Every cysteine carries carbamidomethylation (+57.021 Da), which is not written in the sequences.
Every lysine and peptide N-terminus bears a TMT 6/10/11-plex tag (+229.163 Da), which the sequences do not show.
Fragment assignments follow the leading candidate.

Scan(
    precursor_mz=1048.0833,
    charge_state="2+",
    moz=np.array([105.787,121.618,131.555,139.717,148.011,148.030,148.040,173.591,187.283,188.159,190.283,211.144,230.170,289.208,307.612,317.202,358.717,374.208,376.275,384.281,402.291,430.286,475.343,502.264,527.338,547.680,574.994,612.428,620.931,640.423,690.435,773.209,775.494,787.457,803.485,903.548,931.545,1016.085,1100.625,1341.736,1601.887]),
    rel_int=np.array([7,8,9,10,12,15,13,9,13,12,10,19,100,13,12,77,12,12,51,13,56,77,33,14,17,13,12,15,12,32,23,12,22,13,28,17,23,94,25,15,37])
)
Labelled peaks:
376.275,y(1)
475.343,y(2)
690.435,y(4)
903.548,y(6)
317.202,b(1)
430.286,b(2)
527.338,b(3)
640.423,b(4)
803.485,b(5)
931.545,b(6)
787.457,y(5)-NH3
1100.625,y(9)-CH4SO
1601.887,y(13)-CH4SO
1341.736,b(11)-CH4SO
289.208,a(1)
402.291,a(2)
612.428,a(4)
775.494,a(5)
1016.085,precursor-CH4SO 2+
211.144,LP internal
374.208,PLY internal
502.264,PLYQ internal
230.170,cleaved tag
First choice: SLPLYQGGM(+15.99)VNSQVK, probability 99%
PTMs: oxidation on M9 | Formula: C87[13C]8H157N21[15N]2O27S | Share of listed intensity explained: 80% | Bonds covered: 10 of 14 | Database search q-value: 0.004 | Measured neutral mass: 2094.152 Da | Order not shown by the fragments: G7-M9, V10-N11, S12-Q13

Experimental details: Digestion was done with trypsin. Analysis was carried out on Orbitrap Fusion Lumos.